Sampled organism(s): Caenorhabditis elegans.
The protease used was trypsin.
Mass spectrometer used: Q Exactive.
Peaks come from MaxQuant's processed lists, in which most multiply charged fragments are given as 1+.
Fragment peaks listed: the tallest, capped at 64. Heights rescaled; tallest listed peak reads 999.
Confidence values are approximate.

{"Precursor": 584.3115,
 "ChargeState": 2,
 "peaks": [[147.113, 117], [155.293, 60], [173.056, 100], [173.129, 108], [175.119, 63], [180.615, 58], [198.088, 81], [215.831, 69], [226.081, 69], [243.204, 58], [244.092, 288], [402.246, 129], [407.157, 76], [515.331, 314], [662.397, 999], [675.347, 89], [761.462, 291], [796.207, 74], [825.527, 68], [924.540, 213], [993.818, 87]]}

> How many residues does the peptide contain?
10 residues long.

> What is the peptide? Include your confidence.
1) ENYVFLAVGR (very strong)

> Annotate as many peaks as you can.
{"y1": 175.119, "b2-H2O": 226.081, "b2": 244.092, "y4": 402.246, "b3": 407.157, "y5": 515.331, "y6": 662.397, "y7": 761.462, "y8": 924.540}